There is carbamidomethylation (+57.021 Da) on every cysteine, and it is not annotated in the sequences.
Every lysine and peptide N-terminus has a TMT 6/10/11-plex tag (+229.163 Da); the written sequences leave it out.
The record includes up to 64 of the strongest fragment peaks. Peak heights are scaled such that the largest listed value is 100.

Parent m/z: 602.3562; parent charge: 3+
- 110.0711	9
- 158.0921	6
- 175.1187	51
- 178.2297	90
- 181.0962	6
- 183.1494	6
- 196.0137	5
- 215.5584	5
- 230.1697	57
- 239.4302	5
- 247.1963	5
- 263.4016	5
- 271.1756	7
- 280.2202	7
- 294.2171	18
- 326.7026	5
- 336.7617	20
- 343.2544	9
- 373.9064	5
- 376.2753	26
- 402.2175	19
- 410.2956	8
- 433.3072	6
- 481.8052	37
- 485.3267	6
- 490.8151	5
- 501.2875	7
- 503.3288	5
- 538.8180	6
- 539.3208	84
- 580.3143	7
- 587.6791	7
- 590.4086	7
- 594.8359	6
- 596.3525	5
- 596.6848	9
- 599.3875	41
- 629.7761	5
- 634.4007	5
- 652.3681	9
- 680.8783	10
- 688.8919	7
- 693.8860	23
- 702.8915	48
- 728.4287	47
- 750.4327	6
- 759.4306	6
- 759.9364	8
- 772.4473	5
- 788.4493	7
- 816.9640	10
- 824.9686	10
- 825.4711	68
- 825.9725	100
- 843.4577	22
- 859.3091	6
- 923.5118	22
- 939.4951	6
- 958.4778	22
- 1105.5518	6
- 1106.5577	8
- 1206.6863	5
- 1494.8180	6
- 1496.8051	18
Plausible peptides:
- KLFDDEPTIIR [99%]
PTMs: only the fixed ones; Elemental formula: C77[13C]8H139N17[15N]2O23; Precursor mass error: -1.8 ppm; Backbone bonds with an ion: 10 of 10; Source protein: UMP-CMP kinase 2, mitochondrial (Cmpk2, D3ZC63); Residues: 293-303; Precursor neutral mass: 1804.047 Da
Fragment annotation:
ion	m/z
y1-NH3	158.0921
y1	175.1187
intact tag	230.1697
y2-NH3	271.1756
b1++	294.2171
b4++	481.8052
b5++	539.3208
b6-H2O++	594.8359
prec-H2O+++	596.3525
prec-NH3+++	596.6848
y5	599.3875
b7++	652.3681
b8-H2O++	693.8860
b8++	702.8915
y6	728.4287
b9-H2O++	750.4327
b9++	759.4306
b9++ M+1	759.9364
y7	843.4577
y8	958.4778
y9	1105.5518
y9 M+1	1106.5577
b6	1206.6863

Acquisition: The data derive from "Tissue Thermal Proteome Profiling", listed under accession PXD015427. Species sampled: Rattus norvegicus. Heated tissue or blood lysates processed with modified SP3, trypsin digestion, TMT10 labelling; shotgun LC-MS/MS on Q Exactive and Orbitrap Fusion Lumos. For digestion, trypsin was used. Fragmentation | HCD.